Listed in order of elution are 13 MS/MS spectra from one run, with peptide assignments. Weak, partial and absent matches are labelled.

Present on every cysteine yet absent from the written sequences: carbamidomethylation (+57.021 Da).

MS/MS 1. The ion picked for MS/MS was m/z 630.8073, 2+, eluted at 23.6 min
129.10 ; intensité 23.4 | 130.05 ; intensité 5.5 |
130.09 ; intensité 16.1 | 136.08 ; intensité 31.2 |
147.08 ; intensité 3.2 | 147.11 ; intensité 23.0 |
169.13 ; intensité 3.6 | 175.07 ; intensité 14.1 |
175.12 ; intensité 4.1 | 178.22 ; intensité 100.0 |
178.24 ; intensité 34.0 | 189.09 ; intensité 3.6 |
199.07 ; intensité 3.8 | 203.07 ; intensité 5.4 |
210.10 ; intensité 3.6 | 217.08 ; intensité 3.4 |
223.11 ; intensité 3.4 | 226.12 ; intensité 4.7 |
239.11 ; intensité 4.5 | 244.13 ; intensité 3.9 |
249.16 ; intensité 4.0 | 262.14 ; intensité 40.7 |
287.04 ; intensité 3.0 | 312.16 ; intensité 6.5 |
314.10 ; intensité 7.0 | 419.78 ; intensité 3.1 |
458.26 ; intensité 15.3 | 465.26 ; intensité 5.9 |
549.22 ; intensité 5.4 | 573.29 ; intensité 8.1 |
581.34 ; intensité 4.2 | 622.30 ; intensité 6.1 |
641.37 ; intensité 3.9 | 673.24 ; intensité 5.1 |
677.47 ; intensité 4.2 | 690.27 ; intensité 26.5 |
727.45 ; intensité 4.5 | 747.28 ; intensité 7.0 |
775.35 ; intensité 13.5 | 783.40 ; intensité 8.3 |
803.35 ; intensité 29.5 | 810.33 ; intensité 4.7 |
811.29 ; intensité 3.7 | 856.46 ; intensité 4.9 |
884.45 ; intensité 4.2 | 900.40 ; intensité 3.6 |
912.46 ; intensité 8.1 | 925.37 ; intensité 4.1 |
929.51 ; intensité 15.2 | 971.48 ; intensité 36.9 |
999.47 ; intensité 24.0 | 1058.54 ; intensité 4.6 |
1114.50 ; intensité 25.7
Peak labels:
  262.14 y2
  971.48 a9
  803.35 b7
  690.27 b6
  1114.50 b10
  999.47 b9
  129.10 y1-H2O
  147.11 y1
  130.09 y1-NH3
  458.26 y4
  929.51 y8
  175.07 a2
  775.35 a7
  573.29 y10^2
  314.10 b3-H2O
  312.16 internal PVD
  622.30 precursor-NH3^2
  465.26 y8^2
  203.07 b2
  673.24 b6-NH3
  1058.54 y9
  727.45 y6
  244.13 y2-H2O
  199.07 internal SE-H2O
  189.09 internal SE-CO
  900.40 b8
  217.08 internal SE
Best candidate: DSESDRIPVDK (0.99)
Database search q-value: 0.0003

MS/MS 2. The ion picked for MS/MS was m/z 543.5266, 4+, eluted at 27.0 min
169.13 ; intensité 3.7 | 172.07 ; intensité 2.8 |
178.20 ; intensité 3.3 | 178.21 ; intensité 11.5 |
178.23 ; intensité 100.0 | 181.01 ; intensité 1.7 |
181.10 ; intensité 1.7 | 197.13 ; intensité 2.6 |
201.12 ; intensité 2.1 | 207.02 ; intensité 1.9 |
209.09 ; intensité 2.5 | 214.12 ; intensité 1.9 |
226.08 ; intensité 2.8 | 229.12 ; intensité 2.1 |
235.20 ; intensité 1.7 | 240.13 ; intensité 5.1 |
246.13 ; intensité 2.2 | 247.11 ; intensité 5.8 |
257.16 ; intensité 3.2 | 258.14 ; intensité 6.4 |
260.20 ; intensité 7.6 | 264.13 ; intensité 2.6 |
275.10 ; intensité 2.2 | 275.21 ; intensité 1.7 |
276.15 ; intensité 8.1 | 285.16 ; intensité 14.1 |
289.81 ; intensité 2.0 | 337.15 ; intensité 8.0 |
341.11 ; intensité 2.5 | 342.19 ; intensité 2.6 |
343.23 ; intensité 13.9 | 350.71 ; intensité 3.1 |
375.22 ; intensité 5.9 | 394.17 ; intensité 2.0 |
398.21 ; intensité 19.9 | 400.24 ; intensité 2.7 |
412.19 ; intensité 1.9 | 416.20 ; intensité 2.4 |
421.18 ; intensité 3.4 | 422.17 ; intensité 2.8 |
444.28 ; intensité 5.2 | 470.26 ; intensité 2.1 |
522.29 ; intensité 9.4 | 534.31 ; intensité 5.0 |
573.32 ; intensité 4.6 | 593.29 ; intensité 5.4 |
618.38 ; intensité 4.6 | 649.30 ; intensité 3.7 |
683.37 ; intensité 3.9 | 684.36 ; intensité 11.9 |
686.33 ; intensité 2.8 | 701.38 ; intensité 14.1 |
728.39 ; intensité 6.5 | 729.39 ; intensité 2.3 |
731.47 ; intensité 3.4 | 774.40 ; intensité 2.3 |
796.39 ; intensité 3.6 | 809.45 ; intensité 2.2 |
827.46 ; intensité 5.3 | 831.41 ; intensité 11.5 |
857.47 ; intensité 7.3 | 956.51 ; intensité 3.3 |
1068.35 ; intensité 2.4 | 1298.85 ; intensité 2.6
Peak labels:
  285.16 internal GVQ
  701.38 y6
  343.23 y3
  684.36 y6-NH3
  857.47 y8
  728.39 b6
  258.14 b4^2
  593.29 b10^2
  827.46 b7
  444.28 y4
  573.32 y5
  683.37 y6-H2O
  649.30 b11-NH3^2
  956.51 b8
  686.33 b12^2
  342.19 y6-H2O^2
  809.45 b7-H2O
Best candidate: KKEENVVENDEGVQETPVK (0.99)
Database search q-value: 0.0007

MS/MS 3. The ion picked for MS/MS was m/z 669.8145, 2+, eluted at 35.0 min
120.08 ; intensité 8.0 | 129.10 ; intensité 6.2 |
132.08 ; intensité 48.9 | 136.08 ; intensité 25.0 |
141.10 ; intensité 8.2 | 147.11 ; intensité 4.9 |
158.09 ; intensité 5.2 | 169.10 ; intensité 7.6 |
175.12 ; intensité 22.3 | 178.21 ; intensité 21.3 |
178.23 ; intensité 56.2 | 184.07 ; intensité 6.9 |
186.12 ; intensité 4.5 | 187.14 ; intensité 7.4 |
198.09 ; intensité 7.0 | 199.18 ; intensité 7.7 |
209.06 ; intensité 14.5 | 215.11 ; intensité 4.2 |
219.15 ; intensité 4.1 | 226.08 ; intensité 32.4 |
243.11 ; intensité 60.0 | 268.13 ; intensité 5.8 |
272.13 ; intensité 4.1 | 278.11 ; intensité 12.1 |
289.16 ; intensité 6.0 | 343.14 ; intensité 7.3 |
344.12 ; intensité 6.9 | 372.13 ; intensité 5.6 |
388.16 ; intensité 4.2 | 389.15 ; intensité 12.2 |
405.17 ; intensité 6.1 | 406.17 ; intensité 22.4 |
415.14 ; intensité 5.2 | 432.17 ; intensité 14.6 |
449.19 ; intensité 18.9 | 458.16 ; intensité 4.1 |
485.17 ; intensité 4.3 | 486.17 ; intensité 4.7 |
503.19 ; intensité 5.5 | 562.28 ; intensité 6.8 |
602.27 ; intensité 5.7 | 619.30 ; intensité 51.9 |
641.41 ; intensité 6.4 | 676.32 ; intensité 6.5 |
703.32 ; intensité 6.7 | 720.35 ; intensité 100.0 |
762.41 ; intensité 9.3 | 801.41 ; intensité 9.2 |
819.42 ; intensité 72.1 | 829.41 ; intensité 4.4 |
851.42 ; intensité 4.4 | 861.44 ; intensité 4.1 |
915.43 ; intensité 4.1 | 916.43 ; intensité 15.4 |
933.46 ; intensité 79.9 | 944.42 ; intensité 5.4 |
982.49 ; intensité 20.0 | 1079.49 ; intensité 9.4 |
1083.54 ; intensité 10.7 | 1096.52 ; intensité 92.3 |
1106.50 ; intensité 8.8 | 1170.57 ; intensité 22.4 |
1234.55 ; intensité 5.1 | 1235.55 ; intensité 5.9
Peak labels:
  720.35 b6
  1096.52 y9
  933.46 y8
  819.42 y7
  243.11 b2
  619.30 y5
  226.08 b2-NH3
  136.08 imm(Y)
  406.17 b3
  175.12 y1
  449.19 y3
  916.43 y8-NH3
  432.17 y3-NH3
  389.15 b3-NH3
  278.11 internal YN
  1079.49 y9-NH3
  801.41 y7-H2O
  562.28 y4
  703.32 b6-NH3
  289.16 y2
  602.27 b5-NH3
  503.19 b4-NH3
  158.09 y1-NH3
  388.16 b3-H2O
  215.11 a2
  915.43 y8-H2O
  272.13 y2-NH3
Best candidate: NQYNVTGICNR (0.99)
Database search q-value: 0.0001
Apparently also in the isolation window: APSTYGGGLSVSSR, charge 2, m/z 669.84; its peaks: b2 169.10, y8 762.41, y10 982.49, y11 1083.54, y12 1170.57

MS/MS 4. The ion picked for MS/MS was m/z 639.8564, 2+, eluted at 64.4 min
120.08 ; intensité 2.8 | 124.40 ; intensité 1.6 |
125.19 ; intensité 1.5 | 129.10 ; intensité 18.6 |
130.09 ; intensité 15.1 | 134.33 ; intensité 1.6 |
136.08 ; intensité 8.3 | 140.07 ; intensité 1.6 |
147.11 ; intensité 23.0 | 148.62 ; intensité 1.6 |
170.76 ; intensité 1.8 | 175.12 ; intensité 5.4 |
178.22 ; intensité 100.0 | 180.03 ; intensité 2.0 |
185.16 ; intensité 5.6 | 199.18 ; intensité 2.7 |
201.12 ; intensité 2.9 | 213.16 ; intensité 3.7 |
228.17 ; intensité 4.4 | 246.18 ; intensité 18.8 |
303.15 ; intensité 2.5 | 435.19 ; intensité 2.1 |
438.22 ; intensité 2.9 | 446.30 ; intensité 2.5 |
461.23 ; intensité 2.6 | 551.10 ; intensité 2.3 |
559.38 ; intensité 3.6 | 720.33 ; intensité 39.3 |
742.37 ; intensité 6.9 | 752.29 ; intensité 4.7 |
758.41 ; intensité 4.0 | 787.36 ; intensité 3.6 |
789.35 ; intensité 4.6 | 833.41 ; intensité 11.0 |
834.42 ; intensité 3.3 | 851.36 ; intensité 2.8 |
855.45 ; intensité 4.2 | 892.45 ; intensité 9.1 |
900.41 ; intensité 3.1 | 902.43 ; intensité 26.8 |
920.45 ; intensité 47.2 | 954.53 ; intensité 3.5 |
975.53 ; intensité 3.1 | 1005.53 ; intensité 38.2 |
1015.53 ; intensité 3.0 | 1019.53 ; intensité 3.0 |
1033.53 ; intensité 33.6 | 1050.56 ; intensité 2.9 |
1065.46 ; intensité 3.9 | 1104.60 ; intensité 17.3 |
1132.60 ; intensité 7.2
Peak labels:
  920.45 b8
  720.33 b6
  1005.53 a9
  1033.53 b9
  902.43 b8-H2O
  147.11 y1
  246.18 y2
  129.10 y1-H2O
  1104.60 a10
  130.09 y1-NH3
  833.41 b7
  892.45 a8
  136.08 imm(Y)
  1132.60 b10
  185.16 internal IV-CO
  228.17 y2-H2O
  213.16 internal IV
  559.38 y5
  201.12 internal LS
  303.15 b2-NH3
  446.30 y4
Best candidate: YRDLGDLSIVK (0.99)
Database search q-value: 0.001

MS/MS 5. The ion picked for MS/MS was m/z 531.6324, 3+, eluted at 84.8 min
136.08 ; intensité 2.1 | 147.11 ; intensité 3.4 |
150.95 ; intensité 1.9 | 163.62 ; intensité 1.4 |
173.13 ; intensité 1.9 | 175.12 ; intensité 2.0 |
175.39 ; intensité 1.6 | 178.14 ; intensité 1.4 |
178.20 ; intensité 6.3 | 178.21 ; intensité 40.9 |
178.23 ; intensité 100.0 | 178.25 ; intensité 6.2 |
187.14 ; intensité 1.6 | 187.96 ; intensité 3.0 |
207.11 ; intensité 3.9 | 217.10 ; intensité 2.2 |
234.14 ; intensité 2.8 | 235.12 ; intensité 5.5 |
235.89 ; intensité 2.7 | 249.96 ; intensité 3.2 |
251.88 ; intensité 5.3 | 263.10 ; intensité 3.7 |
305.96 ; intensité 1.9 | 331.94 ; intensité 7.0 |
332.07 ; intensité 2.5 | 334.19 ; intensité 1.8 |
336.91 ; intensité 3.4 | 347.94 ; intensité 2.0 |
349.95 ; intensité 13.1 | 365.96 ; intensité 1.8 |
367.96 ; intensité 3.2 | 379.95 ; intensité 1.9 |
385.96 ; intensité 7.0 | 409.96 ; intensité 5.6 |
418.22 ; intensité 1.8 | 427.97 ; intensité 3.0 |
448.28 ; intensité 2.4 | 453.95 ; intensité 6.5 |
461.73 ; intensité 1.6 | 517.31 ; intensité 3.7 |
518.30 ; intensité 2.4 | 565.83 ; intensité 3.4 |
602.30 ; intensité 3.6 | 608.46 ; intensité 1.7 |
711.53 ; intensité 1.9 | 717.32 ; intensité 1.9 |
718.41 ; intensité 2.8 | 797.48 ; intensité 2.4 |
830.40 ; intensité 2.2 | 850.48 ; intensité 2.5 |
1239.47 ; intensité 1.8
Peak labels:
  517.31 y9^2
  263.10 b2
  147.11 y1
  565.83 y10^2
  234.14 y2
  797.48 y7
  448.28 y4
Best candidate: FDSLPHVVHILTSK (0.90)
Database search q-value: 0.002

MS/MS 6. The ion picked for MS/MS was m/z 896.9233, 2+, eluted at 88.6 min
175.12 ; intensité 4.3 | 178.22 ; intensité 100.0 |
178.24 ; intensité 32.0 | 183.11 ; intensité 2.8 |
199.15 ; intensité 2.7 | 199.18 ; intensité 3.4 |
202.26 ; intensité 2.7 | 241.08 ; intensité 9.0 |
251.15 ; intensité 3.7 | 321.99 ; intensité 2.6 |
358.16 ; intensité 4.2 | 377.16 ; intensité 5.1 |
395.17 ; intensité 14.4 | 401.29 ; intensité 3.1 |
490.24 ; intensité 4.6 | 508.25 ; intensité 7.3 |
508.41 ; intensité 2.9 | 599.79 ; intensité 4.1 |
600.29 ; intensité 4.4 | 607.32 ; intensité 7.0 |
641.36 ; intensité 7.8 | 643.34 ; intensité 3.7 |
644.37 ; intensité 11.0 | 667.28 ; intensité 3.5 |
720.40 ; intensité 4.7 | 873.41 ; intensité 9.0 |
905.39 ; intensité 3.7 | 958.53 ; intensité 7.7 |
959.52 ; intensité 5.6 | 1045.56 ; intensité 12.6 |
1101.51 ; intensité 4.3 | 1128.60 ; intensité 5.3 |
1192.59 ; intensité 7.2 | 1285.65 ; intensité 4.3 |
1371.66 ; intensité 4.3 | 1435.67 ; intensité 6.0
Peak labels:
  1045.56 y11
  644.37 y6
  241.08 b2-H2O
  958.53 y10
  1192.59 y12
  1435.67 y14
  1128.60 y12-CH4SO
  175.12 y1
  358.16 b3
  401.29 y3
Best candidate: (+42.01)-SEVNEM(+15.99)SGGSIGGELLR (0.90)
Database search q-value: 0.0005

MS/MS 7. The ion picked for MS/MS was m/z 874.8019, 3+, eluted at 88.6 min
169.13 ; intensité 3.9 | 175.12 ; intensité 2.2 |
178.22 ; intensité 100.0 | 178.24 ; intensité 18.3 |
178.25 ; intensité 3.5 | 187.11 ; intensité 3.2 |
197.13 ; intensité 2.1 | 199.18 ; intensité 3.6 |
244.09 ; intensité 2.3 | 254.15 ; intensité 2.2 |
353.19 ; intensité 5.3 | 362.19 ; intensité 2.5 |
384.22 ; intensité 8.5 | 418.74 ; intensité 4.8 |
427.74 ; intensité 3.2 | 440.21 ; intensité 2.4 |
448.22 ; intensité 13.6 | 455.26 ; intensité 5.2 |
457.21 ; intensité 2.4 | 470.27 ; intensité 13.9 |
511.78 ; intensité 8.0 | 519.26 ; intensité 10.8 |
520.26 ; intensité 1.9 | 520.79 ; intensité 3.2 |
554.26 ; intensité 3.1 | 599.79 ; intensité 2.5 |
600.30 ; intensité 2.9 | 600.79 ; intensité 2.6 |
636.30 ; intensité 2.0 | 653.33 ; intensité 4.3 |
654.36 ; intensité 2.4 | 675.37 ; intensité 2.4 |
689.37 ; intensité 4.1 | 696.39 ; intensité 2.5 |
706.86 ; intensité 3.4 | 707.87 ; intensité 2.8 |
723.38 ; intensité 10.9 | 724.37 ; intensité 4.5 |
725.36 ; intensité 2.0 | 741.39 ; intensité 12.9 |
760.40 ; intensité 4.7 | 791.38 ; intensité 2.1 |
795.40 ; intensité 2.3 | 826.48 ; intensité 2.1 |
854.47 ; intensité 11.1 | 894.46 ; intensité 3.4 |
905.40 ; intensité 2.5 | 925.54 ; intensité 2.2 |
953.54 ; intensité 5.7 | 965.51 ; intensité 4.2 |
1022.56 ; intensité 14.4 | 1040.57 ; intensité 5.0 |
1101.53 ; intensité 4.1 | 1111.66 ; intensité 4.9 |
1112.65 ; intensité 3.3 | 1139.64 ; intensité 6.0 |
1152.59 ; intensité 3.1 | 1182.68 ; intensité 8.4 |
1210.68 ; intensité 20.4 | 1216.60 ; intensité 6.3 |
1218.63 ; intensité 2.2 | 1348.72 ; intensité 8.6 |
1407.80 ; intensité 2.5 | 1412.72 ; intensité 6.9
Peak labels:
  1210.68 b12
  1022.56 b10-H2O
  470.27 b4
  448.22 y4
  741.39 b7
  854.47 b8
  723.38 b7-H2O
  519.26 y5
  1348.72 y15-CH4SO
  384.22 y4-CH4SO
  1182.68 a12
  511.78 b10-H2O^2
  1412.72 y15
  1216.60 y13
  1139.64 b11
  953.54 b9
  455.26 y5-CH4SO
  1040.57 b10
  418.74 b8-H2O^2
  760.40 y8
  724.37 b7-NH3
  689.37 y7
  169.13 internal PV-CO
  706.86 y15^2
  427.74 b8^2
  520.79 b10^2
  187.11 internal VS
  554.26 internal PVGGEN
  1152.59 y13-CH4SO
  600.30 y13-NH3^2
  599.79 y13-H2O^2
  362.19 b7-H2O^2
  440.21 internal PVGGE
  654.36 b6
  244.09 internal EN
  254.15 internal PVG
  826.48 a8
  197.13 internal PV
Best candidate: RVVDPSSIVSVAPVGGENVAAVAPGM(+15.99)K (0.98)
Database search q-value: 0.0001

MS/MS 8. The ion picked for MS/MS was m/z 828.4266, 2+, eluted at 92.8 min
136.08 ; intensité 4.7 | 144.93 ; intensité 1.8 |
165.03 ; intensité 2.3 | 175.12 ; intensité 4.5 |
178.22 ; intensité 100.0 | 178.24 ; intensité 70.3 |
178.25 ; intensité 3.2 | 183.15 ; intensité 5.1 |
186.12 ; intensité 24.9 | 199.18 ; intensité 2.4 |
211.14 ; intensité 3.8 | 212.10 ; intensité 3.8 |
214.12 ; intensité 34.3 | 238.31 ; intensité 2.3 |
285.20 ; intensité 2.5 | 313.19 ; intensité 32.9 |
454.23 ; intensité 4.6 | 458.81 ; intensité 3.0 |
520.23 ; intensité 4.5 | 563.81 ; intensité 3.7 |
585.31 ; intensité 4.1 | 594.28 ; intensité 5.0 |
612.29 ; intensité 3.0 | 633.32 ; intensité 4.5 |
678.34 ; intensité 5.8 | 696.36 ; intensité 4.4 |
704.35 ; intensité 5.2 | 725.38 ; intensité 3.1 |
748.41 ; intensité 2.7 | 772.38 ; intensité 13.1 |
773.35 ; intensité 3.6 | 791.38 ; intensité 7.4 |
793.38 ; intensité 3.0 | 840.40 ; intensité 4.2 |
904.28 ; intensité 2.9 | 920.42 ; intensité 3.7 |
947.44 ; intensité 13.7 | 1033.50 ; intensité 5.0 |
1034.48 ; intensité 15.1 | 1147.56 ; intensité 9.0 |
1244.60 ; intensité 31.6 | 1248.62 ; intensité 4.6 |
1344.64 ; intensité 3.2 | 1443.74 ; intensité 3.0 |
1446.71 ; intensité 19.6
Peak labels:
  214.12 b2
  313.19 b3
  1244.60 y11
  186.12 a2
  1147.56 y10
  791.38 y7
  704.35 y6
  1033.50 y9
  454.23 internal PNLE
  633.32 y5
  520.23 y4
  920.42 y8
  773.35 y7-H2O
  285.20 a3
Best candidate: NVVVPNLESAIDEEK (0.99)
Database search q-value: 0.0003

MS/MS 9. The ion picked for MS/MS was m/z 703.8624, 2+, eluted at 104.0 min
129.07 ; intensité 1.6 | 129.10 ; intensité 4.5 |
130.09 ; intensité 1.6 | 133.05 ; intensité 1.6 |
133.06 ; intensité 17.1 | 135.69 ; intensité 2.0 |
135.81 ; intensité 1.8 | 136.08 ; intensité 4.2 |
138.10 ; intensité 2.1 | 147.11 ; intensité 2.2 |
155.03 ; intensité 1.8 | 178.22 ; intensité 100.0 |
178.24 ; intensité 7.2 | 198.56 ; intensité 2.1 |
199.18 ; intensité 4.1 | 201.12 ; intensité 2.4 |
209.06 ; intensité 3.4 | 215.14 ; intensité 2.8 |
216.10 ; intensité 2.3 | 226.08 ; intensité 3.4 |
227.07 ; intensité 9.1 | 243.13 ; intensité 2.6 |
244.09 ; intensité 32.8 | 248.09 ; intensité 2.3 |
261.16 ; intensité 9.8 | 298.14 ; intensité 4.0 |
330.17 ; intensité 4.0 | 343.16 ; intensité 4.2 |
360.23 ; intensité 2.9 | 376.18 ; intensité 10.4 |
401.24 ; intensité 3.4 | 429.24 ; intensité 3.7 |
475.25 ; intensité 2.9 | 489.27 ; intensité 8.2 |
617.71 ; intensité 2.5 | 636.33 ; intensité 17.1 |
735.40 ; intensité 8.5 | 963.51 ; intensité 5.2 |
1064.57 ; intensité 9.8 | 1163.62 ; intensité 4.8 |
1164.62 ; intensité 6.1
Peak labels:
  244.09 b2
  636.33 y6
  376.18 y4
  261.16 y3
  1064.57 y10
  227.07 b2-NH3
  735.40 y7
  489.27 y5
  963.51 y9
  129.10 y1-H2O
  343.16 b3
  330.17 internal TDL
  429.24 internal VTDL
  226.08 b2-H2O
  360.23 internal LVF
  201.12 internal VT
  216.10 a2
  147.11 y1
  130.09 y1-NH3
Best candidate: DQVTDLVFLDGGK (0.99)
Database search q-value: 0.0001

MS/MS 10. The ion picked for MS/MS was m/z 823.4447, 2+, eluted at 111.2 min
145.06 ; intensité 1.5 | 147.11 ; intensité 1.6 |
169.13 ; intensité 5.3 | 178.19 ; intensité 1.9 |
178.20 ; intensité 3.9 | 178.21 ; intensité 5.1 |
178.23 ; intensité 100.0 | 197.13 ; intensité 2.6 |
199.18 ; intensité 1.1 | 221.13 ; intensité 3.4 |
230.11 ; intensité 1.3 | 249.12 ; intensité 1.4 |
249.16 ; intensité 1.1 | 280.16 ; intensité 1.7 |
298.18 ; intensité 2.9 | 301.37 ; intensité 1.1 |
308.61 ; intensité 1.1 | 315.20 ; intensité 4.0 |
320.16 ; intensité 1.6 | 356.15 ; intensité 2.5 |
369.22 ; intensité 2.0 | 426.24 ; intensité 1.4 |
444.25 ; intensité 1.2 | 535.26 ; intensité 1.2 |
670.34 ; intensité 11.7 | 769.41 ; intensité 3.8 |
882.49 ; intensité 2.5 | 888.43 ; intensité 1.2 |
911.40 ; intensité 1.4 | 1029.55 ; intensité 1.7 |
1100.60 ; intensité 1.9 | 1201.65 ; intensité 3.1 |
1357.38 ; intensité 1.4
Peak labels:
  670.34 y6
  315.20 y3
  769.41 y7
  221.13 a2
  1201.65 y11
  298.18 y3-NH3
  356.15 internal PEE
  882.49 y8
  369.22 internal PVTA
  1100.60 y10
  1029.55 y9
  320.16 internal TAF
  147.11 y1
  426.24 y4-H2O
  249.12 b2
Best candidate: TFPVTAFIVPEEPAK (0.99)
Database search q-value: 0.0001

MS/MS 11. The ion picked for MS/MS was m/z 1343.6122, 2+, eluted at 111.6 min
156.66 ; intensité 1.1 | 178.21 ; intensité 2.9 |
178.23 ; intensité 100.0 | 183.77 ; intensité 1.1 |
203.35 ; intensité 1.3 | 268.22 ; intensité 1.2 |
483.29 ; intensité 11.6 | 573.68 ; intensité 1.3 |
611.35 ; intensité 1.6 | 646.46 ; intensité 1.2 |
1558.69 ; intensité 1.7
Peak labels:
  483.29 y5
  1558.69 y16
  611.35 y7
Best candidate: ESQEQAAAEAIADEASMDIDGAPPAAK (0.60); else none of these (0.40)

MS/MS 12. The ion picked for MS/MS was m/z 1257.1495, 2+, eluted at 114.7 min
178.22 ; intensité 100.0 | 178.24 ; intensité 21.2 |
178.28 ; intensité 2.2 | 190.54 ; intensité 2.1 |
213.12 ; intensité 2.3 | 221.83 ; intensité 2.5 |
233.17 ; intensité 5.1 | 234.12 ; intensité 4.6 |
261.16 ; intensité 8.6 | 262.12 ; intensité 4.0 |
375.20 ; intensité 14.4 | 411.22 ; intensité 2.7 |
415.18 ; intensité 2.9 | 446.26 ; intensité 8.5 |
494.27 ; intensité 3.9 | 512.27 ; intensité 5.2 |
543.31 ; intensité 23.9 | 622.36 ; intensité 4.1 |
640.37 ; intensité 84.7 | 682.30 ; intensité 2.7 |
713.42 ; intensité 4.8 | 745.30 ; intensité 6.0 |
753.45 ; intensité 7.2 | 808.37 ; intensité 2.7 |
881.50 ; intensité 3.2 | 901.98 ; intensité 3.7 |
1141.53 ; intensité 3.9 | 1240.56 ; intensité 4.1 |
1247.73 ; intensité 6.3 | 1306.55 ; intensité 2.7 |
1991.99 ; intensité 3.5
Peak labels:
  640.37 y6
  543.31 y5
  375.20 b3
  261.16 b2
  446.26 y4
  753.45 y7
  1247.73 y12
  233.17 a2
  234.12 internal FN-CO
  622.36 y6-H2O
  262.12 internal FN
  881.50 y8
  1306.55 b12-NH3
Best candidate: LFNFPSTETNDGPIVQLPPPTTK (0.60); else IFNFPSTETNDGPIVQLPPPTTK (0.25)
Mass alone cannot separate the I and L versions.

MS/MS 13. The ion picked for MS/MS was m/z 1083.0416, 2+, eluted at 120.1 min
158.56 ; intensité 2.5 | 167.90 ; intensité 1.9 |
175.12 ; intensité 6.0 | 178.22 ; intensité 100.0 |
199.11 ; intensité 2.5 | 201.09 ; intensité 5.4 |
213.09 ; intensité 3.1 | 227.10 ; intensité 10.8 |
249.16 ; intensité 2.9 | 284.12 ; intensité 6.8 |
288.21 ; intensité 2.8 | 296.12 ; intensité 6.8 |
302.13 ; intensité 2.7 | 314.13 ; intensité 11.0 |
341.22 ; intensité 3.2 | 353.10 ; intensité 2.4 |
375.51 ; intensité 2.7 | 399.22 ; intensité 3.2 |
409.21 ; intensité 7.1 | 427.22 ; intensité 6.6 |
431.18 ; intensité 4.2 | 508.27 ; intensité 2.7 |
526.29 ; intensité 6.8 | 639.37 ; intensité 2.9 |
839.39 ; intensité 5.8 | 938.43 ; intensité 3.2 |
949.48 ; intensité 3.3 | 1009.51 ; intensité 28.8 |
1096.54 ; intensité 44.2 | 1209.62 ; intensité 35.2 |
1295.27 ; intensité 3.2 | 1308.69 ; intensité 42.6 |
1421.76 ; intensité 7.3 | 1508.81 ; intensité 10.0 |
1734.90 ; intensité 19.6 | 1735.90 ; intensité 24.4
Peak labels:
  1096.54 y10
  1308.69 y12
  1209.62 y11
  1009.51 y9
  1735.90 y16 M+1
  1734.90 y16
  314.13 internal PES
  227.10 internal EP
  1508.81 y14
  1421.76 y13
  526.29 internal PESIV
  284.12 b3-H2O
  296.12 internal PES-H2O
  427.22 internal PESI
  175.12 y1
  839.39 b8-H2O
  201.09 internal AE
  431.18 b4
  938.43 b9-H2O
  213.09 b2-H2O
  639.37 y5
  288.21 y2
  302.13 b3
  199.11 internal EP-CO
Best candidate: ETAEPESIVISPSGEFFGIR (0.99)
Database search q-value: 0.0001

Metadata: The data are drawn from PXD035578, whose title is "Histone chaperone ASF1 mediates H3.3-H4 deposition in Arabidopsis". The biological material was derived from Arabidopsis thaliana. Peptides were generated by digestion with trypsin. Fragmentation used: HCD.